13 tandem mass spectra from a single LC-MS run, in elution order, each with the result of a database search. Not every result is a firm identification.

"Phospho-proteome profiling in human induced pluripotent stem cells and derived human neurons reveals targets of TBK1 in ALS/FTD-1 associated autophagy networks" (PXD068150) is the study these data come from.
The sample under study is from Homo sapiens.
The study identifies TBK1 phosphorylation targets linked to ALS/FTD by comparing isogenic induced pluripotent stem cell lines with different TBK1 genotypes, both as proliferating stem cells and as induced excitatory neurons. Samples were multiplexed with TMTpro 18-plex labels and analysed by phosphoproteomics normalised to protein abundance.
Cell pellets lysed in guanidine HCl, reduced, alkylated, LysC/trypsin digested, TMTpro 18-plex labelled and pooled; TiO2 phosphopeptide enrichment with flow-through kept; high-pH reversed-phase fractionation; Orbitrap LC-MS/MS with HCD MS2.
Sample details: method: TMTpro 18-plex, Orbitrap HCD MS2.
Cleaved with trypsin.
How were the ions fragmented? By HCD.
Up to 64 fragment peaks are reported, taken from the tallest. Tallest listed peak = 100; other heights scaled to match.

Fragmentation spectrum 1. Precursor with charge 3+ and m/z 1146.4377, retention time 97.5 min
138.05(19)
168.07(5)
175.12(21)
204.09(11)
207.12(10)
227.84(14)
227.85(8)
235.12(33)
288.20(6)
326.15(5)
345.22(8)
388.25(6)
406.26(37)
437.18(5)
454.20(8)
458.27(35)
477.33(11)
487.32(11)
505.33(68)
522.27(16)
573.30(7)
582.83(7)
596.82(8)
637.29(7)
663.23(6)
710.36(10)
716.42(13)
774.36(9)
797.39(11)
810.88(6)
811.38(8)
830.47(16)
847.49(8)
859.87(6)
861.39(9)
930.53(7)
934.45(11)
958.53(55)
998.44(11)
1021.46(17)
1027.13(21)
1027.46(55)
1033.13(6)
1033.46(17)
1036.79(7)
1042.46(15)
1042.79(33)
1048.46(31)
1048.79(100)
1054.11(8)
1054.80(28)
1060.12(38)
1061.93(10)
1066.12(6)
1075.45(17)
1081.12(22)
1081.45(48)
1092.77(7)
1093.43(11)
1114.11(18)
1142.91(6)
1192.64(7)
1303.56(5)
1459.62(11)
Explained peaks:
y1: 175.12
y2: 288.20
int PNGG: 326.15
b1: 406.26
int PNGGQ: 454.20
y4-CH4SO: 458.27
a2: 477.33
b2-H2O: 487.32
b2: 505.33
y4: 522.27
y5-CH4SO: 573.30
b9(2+): 596.82
y5: 637.29
y6-CH4SO: 710.36
b4: 716.42
y6: 774.36
y7-CH4SO: 797.39
b13-H3PO4(2+): 810.88
b13-H3PO4(2+)+i: 811.38
b6: 830.47
b13(2+): 859.87
y7: 861.39
a7: 930.53
y8-CH4SO: 934.45
b7: 958.53
y8: 998.44
b9: 1192.64
Proposed peptide: [+304.2071]-TVPNGGQPHS[+79.9663]EDDS[+79.9663]S[+79.9663]EEEHSHDSM[+15.9949]IR, fairly high
Explained intensity: 38%; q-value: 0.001

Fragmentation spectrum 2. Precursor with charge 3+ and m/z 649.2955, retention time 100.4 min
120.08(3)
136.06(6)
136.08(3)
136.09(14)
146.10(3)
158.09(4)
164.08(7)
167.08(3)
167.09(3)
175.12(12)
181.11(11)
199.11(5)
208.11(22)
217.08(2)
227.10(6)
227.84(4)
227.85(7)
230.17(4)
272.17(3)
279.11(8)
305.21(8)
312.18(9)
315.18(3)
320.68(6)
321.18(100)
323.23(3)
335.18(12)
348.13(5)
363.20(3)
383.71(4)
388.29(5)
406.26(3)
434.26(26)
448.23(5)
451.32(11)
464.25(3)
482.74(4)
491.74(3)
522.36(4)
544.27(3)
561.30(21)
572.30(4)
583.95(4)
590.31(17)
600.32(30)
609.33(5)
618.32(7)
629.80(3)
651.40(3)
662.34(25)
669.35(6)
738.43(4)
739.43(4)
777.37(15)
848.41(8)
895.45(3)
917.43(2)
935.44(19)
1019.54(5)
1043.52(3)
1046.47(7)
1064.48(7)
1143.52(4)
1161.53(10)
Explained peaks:
y1-NH3: 158.09
y1: 175.12
cleaved tag: 305.21
y3: 363.20
a1: 406.26
b1: 434.26
y4: 464.25
y5-NH3: 544.27
y5: 561.30
b3-H3PO4: 590.31
y12(2+): 629.80
y6: 662.34
y7: 777.37
y8: 848.41
y9-H2O: 917.43
y9: 935.44
y10-H2O: 1046.47
y10: 1064.48
y11-H2O: 1143.52
y11: 1161.53
Proposed peptide: [+304.2071]-ESS[+79.9663]PPESADTPTSTR, fairly high; alternatively [+304.2071]-ES[+79.9663]SPPESADTPTSTR, very low
Explained intensity: 36%; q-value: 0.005

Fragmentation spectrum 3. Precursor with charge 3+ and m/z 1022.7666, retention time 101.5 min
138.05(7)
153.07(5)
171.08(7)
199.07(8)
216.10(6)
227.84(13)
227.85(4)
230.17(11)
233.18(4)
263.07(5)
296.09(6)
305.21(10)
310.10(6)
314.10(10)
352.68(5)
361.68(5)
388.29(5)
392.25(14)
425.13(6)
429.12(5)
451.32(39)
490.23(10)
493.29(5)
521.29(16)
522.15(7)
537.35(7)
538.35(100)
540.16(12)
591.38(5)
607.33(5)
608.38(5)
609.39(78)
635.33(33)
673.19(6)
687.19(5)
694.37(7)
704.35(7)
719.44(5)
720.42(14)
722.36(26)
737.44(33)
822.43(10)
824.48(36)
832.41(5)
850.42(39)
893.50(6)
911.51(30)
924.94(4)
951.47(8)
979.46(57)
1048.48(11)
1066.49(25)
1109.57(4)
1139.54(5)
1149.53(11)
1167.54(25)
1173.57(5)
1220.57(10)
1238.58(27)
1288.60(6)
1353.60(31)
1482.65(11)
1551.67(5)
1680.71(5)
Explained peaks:
int SQ: 216.10
int DM[+15.9949]: 263.07
cleaved tag: 305.21
b1: 392.25
y1: 451.32
a2: 493.29
b2: 521.29
y2: 538.35
y3-H2O: 591.38
a3: 607.33
y3: 609.39
b3: 635.33
b4-H3PO4: 704.35
y4-H2O: 719.44
y4-NH3: 720.42
y4: 737.44
y5: 824.48
b5-H3PO4: 832.41
y6-H2O: 893.50
y6: 911.51
b7-H3PO4: 1048.48
y8-CH4SO: 1109.57
b8-H3PO4: 1149.53
y8: 1173.57
b9-H3PO4: 1220.57
y9: 1288.60
b12-H3PO4: 1551.67
b13-H3PO4: 1680.71
Proposed peptide: [+304.2071]-SQ[+0.9840]NS[+79.9663]QESTADESEDDM[+15.9949]SSQASK[+304.2071], medium; alternatively [+304.2071]-SQN[+0.9840]S[+79.9663]QESTADESEDDM[+15.9949]SSQASK[+304.2071], very low

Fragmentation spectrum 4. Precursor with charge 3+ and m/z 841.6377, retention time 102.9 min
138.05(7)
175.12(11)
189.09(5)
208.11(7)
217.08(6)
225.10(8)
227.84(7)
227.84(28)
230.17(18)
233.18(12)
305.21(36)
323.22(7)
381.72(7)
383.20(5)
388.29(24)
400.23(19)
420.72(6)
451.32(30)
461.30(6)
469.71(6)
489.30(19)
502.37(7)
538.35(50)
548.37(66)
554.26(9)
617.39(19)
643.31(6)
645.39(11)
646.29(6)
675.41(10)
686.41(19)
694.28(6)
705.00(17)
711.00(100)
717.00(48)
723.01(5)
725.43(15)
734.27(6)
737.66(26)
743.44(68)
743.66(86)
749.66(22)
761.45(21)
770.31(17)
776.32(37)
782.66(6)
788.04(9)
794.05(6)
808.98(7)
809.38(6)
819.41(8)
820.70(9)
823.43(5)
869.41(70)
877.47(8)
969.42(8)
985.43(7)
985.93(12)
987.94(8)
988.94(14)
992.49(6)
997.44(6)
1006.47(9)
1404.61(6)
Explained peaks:
cleaved tag: 305.21
y4(2+): 381.72
y1: 451.32
y2: 538.35
y7(2+): 554.26
y9-H3PO4(2+): 646.29
y3: 675.41
parent-H3PO4(3+): 808.98
y5: 877.47
y6: 992.49
Proposed peptide: [+304.2071]-S[+79.9663]RS[+79.9663]GS[+79.9663]DS[+79.9663]DDDDSHSK[+304.2071], very low

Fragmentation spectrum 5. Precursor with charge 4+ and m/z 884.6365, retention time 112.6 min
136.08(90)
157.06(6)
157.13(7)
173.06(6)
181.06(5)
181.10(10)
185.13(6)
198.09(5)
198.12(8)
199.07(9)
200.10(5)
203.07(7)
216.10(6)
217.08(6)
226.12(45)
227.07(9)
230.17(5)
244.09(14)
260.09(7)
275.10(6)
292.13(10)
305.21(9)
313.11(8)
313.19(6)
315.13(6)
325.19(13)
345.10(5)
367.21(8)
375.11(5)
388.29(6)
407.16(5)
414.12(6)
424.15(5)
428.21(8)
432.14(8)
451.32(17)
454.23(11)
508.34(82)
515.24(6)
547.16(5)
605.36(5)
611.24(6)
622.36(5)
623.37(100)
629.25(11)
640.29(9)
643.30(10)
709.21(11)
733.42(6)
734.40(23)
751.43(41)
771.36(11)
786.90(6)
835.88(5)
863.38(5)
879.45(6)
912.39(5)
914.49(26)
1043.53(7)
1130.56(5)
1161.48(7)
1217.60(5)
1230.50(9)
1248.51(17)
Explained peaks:
imm(Y): 136.08
a2: 157.13
int GD: 173.06
b2: 185.13
int SQ-H2O: 198.09
int PQ-CO: 198.12
int ES-H2O: 199.07
int AQ: 200.10
int DS: 203.07
int SQ: 216.10
int ES: 217.08
int PQ: 226.12
int QD: 244.09
int DSG: 260.09
int YQ: 292.13
cleaved tag: 305.21
b3: 313.19
int AQD: 315.13
int PQV: 325.19
int GDGD: 345.10
y4-H2O(2+): 367.21
int DSGD: 375.11
int YQD: 407.16
b4: 428.21
y1: 451.32
int PQVE: 454.23
y2: 508.34
b5: 515.24
y3-H2O: 605.36
y3: 623.37
int PQVEAD: 640.29
b6: 643.30
y4-H2O: 733.42
y4-NH3: 734.40
y4: 751.43
b7: 771.36
y5: 914.49
y6: 1043.53
y7: 1130.56
b11: 1161.48
y8: 1217.60
b12-H2O: 1230.50
b12: 1248.51
Proposed peptide: LAQDSQQGGM[+15.9949]ESPQVEADSGDGDSSEYQDGK[+304.2071], high
Explained intensity: 83%; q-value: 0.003

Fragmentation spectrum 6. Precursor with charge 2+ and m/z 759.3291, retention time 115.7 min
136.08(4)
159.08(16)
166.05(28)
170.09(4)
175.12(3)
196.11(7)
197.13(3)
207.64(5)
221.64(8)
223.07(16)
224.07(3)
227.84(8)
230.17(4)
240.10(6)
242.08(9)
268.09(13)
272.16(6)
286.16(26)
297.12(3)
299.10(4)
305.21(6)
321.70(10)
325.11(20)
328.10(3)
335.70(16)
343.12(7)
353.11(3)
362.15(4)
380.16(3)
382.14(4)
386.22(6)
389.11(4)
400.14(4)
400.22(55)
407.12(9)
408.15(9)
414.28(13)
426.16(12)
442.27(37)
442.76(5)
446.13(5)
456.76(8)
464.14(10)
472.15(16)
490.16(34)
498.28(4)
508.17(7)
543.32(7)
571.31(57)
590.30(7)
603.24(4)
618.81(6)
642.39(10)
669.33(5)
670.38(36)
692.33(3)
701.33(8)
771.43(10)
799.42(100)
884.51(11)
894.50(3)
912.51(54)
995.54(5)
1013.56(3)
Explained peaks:
y2-CH4SO: 159.08
y1: 166.05
y2: 223.07
cleaved tag: 305.21
int ITS[+79.9663]: 382.14
y4-H3PO4: 407.12
a1: 414.28
b1: 442.27
b5(2+): 456.76
b6-H2O(2+): 498.28
y5-H3PO4: 508.17
a2: 543.32
b2: 571.31
a3: 642.39
b3: 670.38
a4: 771.43
b4: 799.42
a5: 884.51
b5-H2O: 894.50
b5: 912.51
b6-H2O: 995.54
b6: 1013.56
Proposed peptide: [+304.2071]-HEVEITS[+79.9663]DGM[+15.9949], fairly high
Explained intensity: 54%; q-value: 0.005

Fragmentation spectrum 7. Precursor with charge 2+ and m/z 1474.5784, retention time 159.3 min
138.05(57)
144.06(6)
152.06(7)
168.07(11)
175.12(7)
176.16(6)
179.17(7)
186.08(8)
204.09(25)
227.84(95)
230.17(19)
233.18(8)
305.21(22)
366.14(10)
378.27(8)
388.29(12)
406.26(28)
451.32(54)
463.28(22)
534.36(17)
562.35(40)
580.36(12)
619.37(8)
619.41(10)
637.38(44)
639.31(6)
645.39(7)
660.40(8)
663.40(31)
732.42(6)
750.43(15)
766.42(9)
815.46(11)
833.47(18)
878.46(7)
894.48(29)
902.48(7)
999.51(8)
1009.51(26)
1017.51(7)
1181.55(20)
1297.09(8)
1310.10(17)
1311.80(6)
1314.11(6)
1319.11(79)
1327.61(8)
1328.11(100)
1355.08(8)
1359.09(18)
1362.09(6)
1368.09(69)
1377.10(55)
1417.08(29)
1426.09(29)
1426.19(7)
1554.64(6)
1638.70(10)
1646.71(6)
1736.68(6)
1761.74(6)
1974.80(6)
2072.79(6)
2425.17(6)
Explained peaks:
cleaved tag: 305.21
a1: 378.27
b1: 406.26
y1: 451.32
b2: 463.28
a3: 534.36
b3: 562.35
y2: 580.36
y3-H2O: 619.37
y3: 637.38
b4-H2O: 645.39
b4: 663.40
b5-H2O: 732.42
b5: 750.43
y4: 766.42
b6-H3PO4: 833.47
y5: 894.48
y6: 1009.51
y8: 1181.55
Proposed peptide: [+304.2071]-TGVTST[+79.9663]S[+79.9663]DS[+79.9663]EEEGDDQEGEK[+304.2071], fairly high
Explained intensity: 33%; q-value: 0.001

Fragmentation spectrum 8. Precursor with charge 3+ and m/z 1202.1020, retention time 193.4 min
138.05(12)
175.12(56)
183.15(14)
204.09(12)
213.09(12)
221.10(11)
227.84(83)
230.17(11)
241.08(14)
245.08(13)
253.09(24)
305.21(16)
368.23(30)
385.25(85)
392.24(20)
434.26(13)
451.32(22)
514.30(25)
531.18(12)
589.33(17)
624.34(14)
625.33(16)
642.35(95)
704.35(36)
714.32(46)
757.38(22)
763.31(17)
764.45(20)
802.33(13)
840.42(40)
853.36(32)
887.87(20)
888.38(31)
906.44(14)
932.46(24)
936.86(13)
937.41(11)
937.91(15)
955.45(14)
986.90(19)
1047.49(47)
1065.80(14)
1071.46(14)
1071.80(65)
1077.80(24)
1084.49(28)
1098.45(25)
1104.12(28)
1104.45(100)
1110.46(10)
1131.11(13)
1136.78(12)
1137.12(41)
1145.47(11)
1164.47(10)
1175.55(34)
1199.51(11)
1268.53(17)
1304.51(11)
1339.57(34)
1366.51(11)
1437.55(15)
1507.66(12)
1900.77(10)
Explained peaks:
y1: 175.12
int DE: 245.08
int HD: 253.09
cleaved tag: 305.21
y3-NH3: 368.23
y3: 385.25
b1: 392.24
y4: 514.30
int HDYD: 531.18
b3-H3PO4: 589.33
y5-H2O: 624.34
y5-NH3: 625.33
y5: 642.35
b4-H3PO4: 704.35
b10-H3PO4(2+): 714.32
y6: 757.38
b10(2+): 763.31
b4: 802.33
y7-H3PO4: 840.42
b12-H3PO4(2+): 853.36
b6-H3PO4: 932.46
b13-H3PO4(2+): 936.86
y8-H3PO4: 955.45
b7-H3PO4: 1047.49
y9-H3PO4: 1084.49
b7: 1145.47
b8-H3PO4: 1175.55
y10-H3PO4: 1199.51
y11-H3PO4: 1366.51
y12-H3PO4: 1437.55
Proposed peptide: [+304.2071]-SQS[+79.9663]DLDDQHDYDS[+79.9663]VAS[+79.9663]DEDT[+79.9663]DQEPLR, fairly high
Explained intensity: 52%; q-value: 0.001

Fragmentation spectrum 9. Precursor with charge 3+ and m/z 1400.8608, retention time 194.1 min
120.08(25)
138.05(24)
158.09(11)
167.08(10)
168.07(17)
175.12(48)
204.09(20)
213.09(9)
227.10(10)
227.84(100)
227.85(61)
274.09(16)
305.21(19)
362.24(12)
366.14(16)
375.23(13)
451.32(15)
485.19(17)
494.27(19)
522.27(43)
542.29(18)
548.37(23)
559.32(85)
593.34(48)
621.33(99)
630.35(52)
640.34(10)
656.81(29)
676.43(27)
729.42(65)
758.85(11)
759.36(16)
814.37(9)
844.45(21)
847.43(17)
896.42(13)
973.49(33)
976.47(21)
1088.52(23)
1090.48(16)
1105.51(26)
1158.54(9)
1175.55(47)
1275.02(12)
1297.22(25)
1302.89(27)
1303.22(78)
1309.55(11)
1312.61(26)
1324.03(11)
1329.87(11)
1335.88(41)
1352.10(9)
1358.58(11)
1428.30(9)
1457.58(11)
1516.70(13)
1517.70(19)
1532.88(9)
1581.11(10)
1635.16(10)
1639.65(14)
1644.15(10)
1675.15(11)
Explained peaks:
imm(F): 120.08
y1-NH3: 158.09
y1: 175.12
int PE: 227.10
cleaved tag: 305.21
b1: 362.24
y3: 375.23
int PEEE: 485.19
a2: 494.27
b2: 522.27
y5-NH3: 542.29
y5: 559.32
a3: 593.34
b3: 621.33
y6: 630.35
y12(2+): 656.81
y7: 729.42
y14(2+): 758.85
y14(2+)+i: 759.36
y15-NH3(2+): 814.37
y8: 844.45
b5: 847.43
y16(2+): 896.42
y9: 973.49
b6: 976.47
y10: 1088.52
b7: 1105.51
y11: 1175.55
y23-H3PO4(2+): 1275.02
y12: 1312.61
y23(2+): 1324.03
y14: 1516.70
y14+i: 1517.70
Proposed peptide: [+304.2071]-GC[+57.0215]VPEEES[+79.9663]S[+79.9663]DGES[+79.9663]DEEEFQGFHSDEDVAPSSLR, fairly high
Explained intensity: 58%; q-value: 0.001

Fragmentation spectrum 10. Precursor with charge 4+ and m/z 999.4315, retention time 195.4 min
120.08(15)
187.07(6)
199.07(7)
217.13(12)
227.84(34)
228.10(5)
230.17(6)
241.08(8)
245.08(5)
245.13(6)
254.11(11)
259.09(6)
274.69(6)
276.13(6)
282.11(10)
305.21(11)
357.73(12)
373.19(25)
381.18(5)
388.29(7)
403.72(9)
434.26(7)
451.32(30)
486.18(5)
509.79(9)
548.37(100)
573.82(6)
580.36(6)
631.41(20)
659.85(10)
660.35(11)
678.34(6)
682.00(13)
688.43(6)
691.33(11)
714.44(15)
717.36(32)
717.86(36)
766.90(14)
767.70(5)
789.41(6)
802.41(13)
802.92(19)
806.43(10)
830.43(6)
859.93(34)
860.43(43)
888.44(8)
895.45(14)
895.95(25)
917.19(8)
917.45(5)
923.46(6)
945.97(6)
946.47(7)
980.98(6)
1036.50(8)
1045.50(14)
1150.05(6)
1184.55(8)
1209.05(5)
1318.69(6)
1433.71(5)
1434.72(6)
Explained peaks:
int AD: 187.07
y2(2+): 274.69
cleaved tag: 305.21
b4(2+): 403.72
b1: 434.26
y1: 451.32
b6(2+): 509.79
y2: 548.37
b7(2+): 573.82
y3-H3PO4: 631.41
b9(2+): 659.85
b9(2+)+i: 660.35
b10(2+): 717.36
b10(2+)+i: 717.86
b11(2+): 766.90
b4-NH3: 789.41
b12(2+): 802.41
b12(2+)+i: 802.92
b4: 806.43
y4: 830.43
b13(2+): 859.93
b13(2+)+i: 860.43
b14(2+): 895.45
b14(2+)+i: 895.95
b15(2+): 945.97
b15(2+)+i: 946.47
b16-NH3(2+): 980.98
b17-NH3(2+): 1045.50
b9: 1318.69
b10: 1433.71
b10+i: 1434.72
Proposed peptide: [+304.2071]-ERTDVIQGDDVADATSEVEVS[+79.9663]S[+79.9663]TS[+79.9663]ETT[+79.9663]PK[+304.2071], very low; alternatively [+304.2071]-ERTDVIQGDDVADATSEVEVS[+79.9663]ST[+79.9663]S[+79.9663]ETT[+79.9663]PK[+304.2071], very low; alternatively [+304.2071]-ERTDVIQGDDVADATSEVEVSS[+79.9663]T[+79.9663]S[+79.9663]ETT[+79.9663]PK[+304.2071], very low; alternatively [+304.2071]-ERTDVIQGDDVADATSEVEVS[+79.9663]S[+79.9663]T[+79.9663]SETT[+79.9663]PK[+304.2071], very low

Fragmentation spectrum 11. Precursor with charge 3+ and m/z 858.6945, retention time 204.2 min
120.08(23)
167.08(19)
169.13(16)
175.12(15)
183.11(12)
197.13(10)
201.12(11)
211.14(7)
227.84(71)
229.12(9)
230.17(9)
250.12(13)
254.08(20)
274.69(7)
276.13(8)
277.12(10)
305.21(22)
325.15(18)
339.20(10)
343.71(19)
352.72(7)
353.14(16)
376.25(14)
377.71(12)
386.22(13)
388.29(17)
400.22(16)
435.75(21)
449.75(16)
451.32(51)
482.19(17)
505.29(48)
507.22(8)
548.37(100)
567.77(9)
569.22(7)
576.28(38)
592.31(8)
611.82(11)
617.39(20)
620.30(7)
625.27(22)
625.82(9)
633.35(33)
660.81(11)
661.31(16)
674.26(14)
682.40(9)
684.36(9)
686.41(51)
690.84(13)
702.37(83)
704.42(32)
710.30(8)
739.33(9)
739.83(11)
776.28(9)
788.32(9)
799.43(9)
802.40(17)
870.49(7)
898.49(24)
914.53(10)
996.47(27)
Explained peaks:
y2(2+): 274.69
cleaved tag: 305.21
y4-H3PO4(2+): 352.72
b1: 376.25
y1: 451.32
b2: 505.29
y2: 548.37
y3-H3PO4: 617.39
b3: 633.35
b4-H3PO4: 702.37
y4-H3PO4: 704.42
b5-H3PO4: 799.43
y4: 802.40
b6-H3PO4: 898.49
b6: 996.47
Proposed peptide: [+304.2071]-AEQS[+79.9663]PVS[+79.9663]S[+79.9663]DVEVSS[+79.9663]PK[+304.2071], fairly high
Explained intensity: 40%

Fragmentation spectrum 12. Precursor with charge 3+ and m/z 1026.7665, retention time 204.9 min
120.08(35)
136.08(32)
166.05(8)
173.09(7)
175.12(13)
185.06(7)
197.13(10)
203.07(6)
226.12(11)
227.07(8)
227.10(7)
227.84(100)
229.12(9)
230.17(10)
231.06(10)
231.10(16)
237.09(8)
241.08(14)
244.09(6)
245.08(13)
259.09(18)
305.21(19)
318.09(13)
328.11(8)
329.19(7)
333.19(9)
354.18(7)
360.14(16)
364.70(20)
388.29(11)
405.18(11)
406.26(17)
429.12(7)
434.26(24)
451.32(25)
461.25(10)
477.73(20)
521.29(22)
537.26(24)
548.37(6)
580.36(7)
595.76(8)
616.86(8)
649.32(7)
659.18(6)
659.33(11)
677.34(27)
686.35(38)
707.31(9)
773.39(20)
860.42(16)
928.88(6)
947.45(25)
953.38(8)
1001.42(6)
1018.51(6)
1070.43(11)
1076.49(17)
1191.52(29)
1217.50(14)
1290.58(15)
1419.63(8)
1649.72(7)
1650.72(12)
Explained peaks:
imm(F): 120.08
y1: 175.12
cleaved tag: 305.21
y3: 333.19
int PQQ: 354.18
int TEE: 360.14
a1: 406.26
b1: 434.26
y4: 461.25
b2: 521.29
b4-H3PO4: 677.34
y6: 686.35
y7: 773.39
y8: 860.42
y9: 947.45
b6: 1001.42
b7-H3PO4: 1070.43
y10: 1076.49
y11: 1191.52
b8-H3PO4: 1217.50
y12: 1290.58
y13: 1419.63
y15: 1649.72
y15+i: 1650.72
Proposed peptide: [+304.2071]-ESSS[+79.9663]PES[+79.9663]FITEEVDESSSPQQGTR isolated at M+1, medium; alternatively [+304.2071]-ESS[+79.9663]SPES[+79.9663]FITEEVDESSSPQQGTR isolated at M+1, very low

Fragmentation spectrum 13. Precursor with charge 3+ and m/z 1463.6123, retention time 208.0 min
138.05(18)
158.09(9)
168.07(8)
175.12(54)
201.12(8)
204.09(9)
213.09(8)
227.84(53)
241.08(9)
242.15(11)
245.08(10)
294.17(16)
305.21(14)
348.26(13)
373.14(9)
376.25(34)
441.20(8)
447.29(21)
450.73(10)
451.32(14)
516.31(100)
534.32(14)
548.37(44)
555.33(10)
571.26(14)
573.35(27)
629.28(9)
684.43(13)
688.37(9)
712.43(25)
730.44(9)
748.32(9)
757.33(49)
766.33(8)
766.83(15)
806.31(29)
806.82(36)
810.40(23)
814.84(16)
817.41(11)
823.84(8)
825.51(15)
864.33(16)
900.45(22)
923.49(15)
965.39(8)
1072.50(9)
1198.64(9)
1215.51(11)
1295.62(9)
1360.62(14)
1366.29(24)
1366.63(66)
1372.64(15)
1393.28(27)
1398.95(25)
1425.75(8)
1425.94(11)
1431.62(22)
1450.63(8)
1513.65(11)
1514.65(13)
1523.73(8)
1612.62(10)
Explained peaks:
y1-NH3: 158.09
y1: 175.12
int LQ: 242.15
int ED: 245.08
cleaved tag: 305.21
a1: 348.26
int QED: 373.14
b1: 376.25
b2: 447.29
y7-H3PO4(2+): 450.73
b3-H3PO4: 516.31
y4-H2O: 555.33
y4: 573.35
y5: 688.37
b5-H3PO4: 712.43
y14-H3PO4(2+): 766.33
y14-H2O(2+): 806.31
y14-H2O(2+)+i: 806.82
b5: 810.40
y6: 817.41
b6-H3PO4: 825.51
y7-H3PO4: 900.45
b6: 923.49
y9-H3PO4: 1072.50
b9: 1295.62
b11-H3PO4: 1425.75
b11: 1523.73
y14-NH3: 1612.62
Proposed peptide: [+304.2071]-AAS[+79.9663]PVLQEDIDIEGVQS[+79.9663]EGQDNGAEDSGDT[+79.9663]EDELRR, low; alternatively [+304.2071]-AAS[+79.9663]PVLQEDIDIEGVQSEGQDNGAEDS[+79.9663]GDT[+79.9663]EDELRR, very low